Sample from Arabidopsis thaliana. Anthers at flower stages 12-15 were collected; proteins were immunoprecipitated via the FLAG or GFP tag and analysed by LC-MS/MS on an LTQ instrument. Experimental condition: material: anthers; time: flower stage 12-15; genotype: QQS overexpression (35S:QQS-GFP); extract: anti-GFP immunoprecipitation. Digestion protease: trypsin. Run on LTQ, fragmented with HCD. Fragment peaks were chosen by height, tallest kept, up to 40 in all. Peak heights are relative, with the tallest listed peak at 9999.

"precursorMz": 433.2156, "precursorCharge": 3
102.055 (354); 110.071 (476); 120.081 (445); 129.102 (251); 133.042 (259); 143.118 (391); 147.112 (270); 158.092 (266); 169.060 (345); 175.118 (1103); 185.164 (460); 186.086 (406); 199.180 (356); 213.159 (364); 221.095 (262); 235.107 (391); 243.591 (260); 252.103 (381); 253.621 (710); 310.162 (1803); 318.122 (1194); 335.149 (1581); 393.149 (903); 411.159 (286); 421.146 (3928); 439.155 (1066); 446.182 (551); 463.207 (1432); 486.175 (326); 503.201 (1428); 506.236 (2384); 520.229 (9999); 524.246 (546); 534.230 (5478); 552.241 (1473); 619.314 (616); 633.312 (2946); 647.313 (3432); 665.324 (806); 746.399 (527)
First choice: EGDHIIIGQC(cam)R 50%; else EGDHLIIGQC(cam)R 50%
Leucine and isoleucine cannot be told apart here.
Explained peaks for the first candidate: {"a1": 102.055, "imm H": 110.071, "imm C(cam)": 133.042, "y1-NH3": 158.092, "b2-H2O": 169.060, "y1": 175.118, "internal GQ": 186.086, "y4-NH3^2": 252.103, "y2-NH3": 318.122, "y2": 335.149, "a4": 411.159, "b4-H2O": 421.146, "b4": 439.155, "y3-NH3": 446.182, "y3": 463.207, "y4-NH3": 503.201, "y4": 520.229, "a5": 524.246, "b5-H2O": 534.230, "b5": 552.241, "y5": 633.312, "b6-H2O": 647.313, "b6": 665.324, "y6": 746.399}